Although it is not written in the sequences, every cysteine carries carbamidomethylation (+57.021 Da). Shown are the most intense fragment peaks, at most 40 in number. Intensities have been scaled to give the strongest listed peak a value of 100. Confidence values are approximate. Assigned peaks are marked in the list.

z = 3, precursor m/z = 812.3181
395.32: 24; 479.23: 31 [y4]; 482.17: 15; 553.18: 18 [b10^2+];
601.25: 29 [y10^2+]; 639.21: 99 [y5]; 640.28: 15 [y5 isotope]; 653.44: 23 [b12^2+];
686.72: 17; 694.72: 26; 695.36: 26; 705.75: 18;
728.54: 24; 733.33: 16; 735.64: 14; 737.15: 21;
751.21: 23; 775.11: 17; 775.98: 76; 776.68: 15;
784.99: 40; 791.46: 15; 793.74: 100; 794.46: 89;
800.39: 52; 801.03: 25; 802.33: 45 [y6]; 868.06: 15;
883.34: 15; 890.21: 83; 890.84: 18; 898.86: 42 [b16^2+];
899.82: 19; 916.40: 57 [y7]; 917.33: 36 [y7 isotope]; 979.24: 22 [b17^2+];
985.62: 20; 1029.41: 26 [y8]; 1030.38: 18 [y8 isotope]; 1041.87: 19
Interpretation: CGSHAFNGNCEATLNYCGSCR (high)
Mods: only the fixed ones
Formula: C95H143N33O35S4
Calculated mass: 2433.9307 Da
Precursor error: +0.7 ppm
Backbone bonds with an ion: 8 of 20

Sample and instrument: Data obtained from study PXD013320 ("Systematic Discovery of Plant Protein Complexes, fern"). The sample was obtained from Ceratopteris richardii. Experimental condition: run type: fraction series; material: frond extract; extract: native extract, size exclusion chromatography. Proteins were digested with trypsin. For these measurements the instrument was Orbitrap Fusion. Fragment tolerance: 0.5 m/z.